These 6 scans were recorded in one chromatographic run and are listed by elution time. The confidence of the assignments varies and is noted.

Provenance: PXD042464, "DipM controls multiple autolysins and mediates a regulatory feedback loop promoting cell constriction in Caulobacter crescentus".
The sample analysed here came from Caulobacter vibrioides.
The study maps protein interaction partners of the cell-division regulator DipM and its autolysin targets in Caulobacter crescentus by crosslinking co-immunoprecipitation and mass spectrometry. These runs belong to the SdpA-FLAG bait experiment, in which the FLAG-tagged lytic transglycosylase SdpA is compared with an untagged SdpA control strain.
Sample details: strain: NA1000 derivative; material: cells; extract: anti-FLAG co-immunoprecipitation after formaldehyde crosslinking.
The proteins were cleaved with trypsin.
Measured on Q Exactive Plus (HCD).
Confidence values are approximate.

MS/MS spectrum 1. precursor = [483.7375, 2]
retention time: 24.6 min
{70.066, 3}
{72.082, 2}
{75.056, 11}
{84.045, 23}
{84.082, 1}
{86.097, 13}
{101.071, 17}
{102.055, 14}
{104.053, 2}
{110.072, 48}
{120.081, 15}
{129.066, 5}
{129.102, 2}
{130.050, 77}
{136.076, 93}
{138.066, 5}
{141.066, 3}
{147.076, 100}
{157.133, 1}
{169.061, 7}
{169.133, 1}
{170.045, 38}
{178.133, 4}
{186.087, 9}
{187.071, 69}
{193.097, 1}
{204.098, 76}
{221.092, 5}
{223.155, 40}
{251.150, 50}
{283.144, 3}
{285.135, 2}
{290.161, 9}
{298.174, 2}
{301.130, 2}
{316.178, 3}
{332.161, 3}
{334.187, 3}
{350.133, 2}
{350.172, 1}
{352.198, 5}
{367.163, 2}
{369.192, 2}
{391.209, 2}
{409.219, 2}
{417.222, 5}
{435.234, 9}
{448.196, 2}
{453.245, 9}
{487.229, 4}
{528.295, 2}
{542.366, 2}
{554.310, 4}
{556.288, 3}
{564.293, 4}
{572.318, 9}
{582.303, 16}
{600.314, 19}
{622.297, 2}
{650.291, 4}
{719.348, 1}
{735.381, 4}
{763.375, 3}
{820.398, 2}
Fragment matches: 84.045 (Q-NH3 immonium), 86.097 (L/I immonium), 101.071 (Q immonium), 110.072 (H immonium), 120.081 (F immonium), 129.066 (y(1)-H2O), 130.050 (y(1)-NH3), 136.076 (Y immonium), 147.076 (y(1)), 186.087 (y(2)-H2O), 187.071 (y(2)-NH3), 193.097 (internal-YG-CO), 204.098 (y(2)), 221.092 (internal-YG), 223.155 (a(2)), 251.150 (b(2)), 332.161 (internal-TTF-H2O), 334.187 (b(3)-H2O), 350.133 (y(3)-NH3), 350.172 (internal-TTF), 352.198 (b(3)), 367.163 (y(3)), 435.234 (b(4)-H2O), 453.245 (b(4)), 572.318 (a(5)), 582.303 (b(5)-H2O), 600.314 (b(5)), 735.381 (a(6)), 763.375 (b(6)), 820.398 (b(7))
Candidate: HITTFYGQ
Estimated confidence: high
Theoretical neutral mass: 965.4607 Da
Protein: Soluble lytic murein transglycosylase SdpA (sdpA, A0A0H3C7P1)
Taxon: Caulobacter vibrioides
Observed mass: 965.460 Da
Stretches of unproven order: H1-I2

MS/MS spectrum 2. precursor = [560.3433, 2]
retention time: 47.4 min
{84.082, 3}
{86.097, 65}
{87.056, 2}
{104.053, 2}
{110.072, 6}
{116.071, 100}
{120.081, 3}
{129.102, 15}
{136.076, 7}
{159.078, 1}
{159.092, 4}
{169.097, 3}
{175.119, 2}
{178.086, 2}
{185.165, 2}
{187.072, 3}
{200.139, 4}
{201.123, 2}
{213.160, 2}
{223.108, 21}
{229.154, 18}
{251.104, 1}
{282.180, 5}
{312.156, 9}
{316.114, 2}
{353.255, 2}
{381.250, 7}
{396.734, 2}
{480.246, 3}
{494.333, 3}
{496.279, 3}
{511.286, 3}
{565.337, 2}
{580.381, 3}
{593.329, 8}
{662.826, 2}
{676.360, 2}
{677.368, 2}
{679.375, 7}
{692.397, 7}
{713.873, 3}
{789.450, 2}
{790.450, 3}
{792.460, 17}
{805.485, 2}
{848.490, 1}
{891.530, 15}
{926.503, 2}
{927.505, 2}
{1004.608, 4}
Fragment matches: 84.082 (K-NH3 immonium), 86.097 (L/I immonium), 116.071 (y(1)), 169.097 (internal-PA), 185.165 (internal-LV-CO), 200.139 (b(2)), 213.160 (internal-LV), 229.154 (y(2)), 282.180 (internal-PAL), 312.156 (internal-PVD), 381.250 (internal-PALV), 396.734 (b(8)^2), 480.246 (internal-PVDPA), 494.333 (internal-PALVL), 511.286 (b(5)), 593.329 (internal-PVDPAL), 679.375 (b(7)), 792.460 (b(8)), 805.485 (y(8)-H2O), 891.530 (b(9)), 1004.608 (b(10))
Candidate: AKPVDPALVLP
Estimated confidence: high
Theoretical neutral mass: 1118.6699 Da
Protein: Cell division protein DipM (dipM, A0A0H3C9Q9)
Taxon: Caulobacter vibrioides
Observed mass: 1118.672 Da
Stretches of unproven order: A1-K2, P3-D5, P6-A7

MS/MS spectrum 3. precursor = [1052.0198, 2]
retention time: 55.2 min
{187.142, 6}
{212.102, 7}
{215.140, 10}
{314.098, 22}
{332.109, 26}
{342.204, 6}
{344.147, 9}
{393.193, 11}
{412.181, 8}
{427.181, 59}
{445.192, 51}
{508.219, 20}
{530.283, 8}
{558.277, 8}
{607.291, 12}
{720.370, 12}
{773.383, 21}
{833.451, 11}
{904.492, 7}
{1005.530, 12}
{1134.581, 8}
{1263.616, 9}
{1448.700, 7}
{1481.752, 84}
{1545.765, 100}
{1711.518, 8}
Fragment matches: 212.102 (internal-PN), 215.140 (internal-TL), 314.098 (internal-DDT-H2O), 332.109 (internal-DDT), 344.147 (b(3)), 393.193 (y(3)), 412.181 (internal-PNAE), 427.181 (b(4)-H2O), 445.192 (b(4)), 508.219 (y(4)), 530.283 (a(5)), 558.277 (b(5)), 607.291 (y(5)), 720.370 (y(6)), 773.383 (y(14)^2), 833.451 (y(7)), 904.492 (y(8)), 1005.530 (y(9)), 1134.581 (y(10)), 1263.616 (y(11)), 1448.700 (y(13)), 1481.752 (y(14)-CH4SO), 1545.765 (y(14))
Candidate: IDDTLPNAEETALLVDM(ox)AR
Estimated confidence: high
Theoretical neutral mass: 2102.0202 Da
Protein: Soluble lytic murein transglycosylase SdpA (sdpA, A0A0H3C7P1)
Taxon: Caulobacter vibrioides
Observed mass: 2102.025 Da
Stretches of unproven order: I1-D3, N7-A8, M17-R19

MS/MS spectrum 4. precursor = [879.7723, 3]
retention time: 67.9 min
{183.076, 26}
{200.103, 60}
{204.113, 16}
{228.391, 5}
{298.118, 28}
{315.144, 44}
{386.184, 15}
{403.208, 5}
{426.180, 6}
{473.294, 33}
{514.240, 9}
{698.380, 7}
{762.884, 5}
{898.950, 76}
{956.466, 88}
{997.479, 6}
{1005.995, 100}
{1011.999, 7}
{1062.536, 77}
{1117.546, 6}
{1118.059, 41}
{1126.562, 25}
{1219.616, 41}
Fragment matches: 183.076 (b(2)-NH3), 200.103 (b(2)), 315.144 (internal-QW), 386.184 (b(3)), 473.294 (y(4)), 514.240 (b(4)), 698.380 (y(12)^2), 762.884 (y(13)^2), 898.950 (y(16)^2), 956.466 (y(17)^2), 997.479 (y(18)-NH3^2), 1005.995 (y(18)^2), 1062.536 (y(19)^2), 1117.546 (y(20)-H2O^2), 1118.059 (y(20)-NH3^2), 1126.562 (y(20)^2), 1219.616 (y(21)^2)
Candidate: AQWQLVDSNAEALSFFELDAARR
Estimated confidence: fairly high
Theoretical neutral mass: 2636.2983 Da
Protein: Soluble lytic murein transglycosylase SdpA (sdpA, A0A0H3C7P1)
Taxon: Caulobacter vibrioides
Observed mass: 2636.295 Da
Stretches of unproven order: A1-Q2, S8-A10, A12-D19, A20-R23

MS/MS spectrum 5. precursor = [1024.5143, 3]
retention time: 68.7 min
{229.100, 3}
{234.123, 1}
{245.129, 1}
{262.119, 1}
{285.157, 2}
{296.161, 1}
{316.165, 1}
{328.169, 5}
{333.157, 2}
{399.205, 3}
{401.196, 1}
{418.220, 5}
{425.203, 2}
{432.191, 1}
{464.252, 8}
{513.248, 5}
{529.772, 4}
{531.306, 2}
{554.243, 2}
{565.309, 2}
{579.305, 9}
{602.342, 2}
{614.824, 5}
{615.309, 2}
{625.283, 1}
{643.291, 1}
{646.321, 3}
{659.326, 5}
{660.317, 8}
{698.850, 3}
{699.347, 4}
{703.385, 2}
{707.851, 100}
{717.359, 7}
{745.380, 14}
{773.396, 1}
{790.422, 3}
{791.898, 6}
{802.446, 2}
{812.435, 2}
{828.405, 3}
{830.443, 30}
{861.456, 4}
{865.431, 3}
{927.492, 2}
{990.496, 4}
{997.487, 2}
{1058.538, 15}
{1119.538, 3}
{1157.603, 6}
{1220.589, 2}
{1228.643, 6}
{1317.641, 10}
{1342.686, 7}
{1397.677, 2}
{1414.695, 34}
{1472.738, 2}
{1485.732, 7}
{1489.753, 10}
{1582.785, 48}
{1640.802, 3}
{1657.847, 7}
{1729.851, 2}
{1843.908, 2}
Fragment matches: no ion series assigned
Candidate: no peptide assigned
Observed mass: 3070.521 Da

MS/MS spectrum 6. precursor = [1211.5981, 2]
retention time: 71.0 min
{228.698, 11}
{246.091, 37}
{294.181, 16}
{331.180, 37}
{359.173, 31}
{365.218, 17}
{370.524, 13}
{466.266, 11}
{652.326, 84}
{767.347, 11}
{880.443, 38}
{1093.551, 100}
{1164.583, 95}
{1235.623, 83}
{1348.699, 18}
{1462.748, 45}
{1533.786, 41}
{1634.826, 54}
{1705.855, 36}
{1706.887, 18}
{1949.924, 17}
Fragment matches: 246.091 (b(3)), 294.181 (y(2)), 331.180 (a(4)), 359.173 (b(4)), 365.218 (y(3)), 466.266 (y(4)), 652.326 (y(6)), 767.347 (y(7)), 880.443 (y(8)), 1093.551 (y(11)), 1164.583 (y(12)), 1235.623 (y(13)), 1348.699 (y(14)), 1462.748 (y(15)), 1533.786 (y(16)), 1634.826 (y(17)), 1705.855 (y(18)), 1949.924 (y(20))
Candidate: GMGLLDEATANLAAGGVLDGETAFK via the M+1 peak
Estimated confidence: high
Theoretical neutral mass: 2420.1893 Da
Protein: Alanine--tRNA ligase (alaS, Q9A5C1)
Taxon: Caulobacter vibrioides
Observed mass: 2421.182 Da (M+1 peak)
Stretches of unproven order: G1-G3, D6-E7, G15-V17, G20-E21, F24-K25